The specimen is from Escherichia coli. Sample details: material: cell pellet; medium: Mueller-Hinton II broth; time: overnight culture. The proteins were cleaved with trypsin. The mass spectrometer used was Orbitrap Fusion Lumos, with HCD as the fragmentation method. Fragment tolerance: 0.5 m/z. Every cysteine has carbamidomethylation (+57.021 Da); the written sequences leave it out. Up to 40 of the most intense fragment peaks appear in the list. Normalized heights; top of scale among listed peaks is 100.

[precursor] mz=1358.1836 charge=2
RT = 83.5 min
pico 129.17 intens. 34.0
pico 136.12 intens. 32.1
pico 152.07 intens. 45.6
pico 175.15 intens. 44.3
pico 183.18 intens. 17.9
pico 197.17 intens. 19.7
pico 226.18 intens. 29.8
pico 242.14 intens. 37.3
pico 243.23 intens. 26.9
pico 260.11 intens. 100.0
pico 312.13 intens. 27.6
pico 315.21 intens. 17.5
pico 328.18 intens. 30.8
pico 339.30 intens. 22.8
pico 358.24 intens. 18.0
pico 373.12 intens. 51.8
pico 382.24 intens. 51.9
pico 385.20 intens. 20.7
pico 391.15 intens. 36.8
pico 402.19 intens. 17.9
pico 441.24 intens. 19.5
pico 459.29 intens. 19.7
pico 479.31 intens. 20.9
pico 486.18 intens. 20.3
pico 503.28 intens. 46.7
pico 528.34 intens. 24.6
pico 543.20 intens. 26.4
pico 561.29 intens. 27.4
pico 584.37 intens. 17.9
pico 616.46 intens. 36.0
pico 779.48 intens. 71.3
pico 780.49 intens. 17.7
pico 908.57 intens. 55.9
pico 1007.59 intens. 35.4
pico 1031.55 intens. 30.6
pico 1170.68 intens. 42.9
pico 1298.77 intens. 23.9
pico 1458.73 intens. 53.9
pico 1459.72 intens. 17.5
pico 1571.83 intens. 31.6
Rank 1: DGSMIGLNKDILCQYVEYITNIR
Probability: 99%
Mods: only the fixed ones | Error: +4.4 ppm | Explained intensity: 66% | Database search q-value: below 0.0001 | Taxon: Escherichia coli | Measured neutral mass: 2714.353 Da
Ions assigned: [(136.12, "imm Y"), (175.15, "y1"), (242.14, "b3-18"), (260.11, "b3"), (373.12, "b4-18"), (385.20, "y3-17"), (391.15, "b4"), (402.19, "y3"), (486.18, "b5-18"), (503.28, "y4"), (543.20, "b6-18"), (561.29, "b6"), (616.46, "y5"), (779.48, "y6"), (780.49, "y6+i"), (908.57, "y7"), (1007.59, "y8"), (1031.55, "b10"), (1170.68, "y9"), (1298.77, "y10"), (1458.73, "y11"), (1459.72, "y11+i"), (1571.83, "y12")]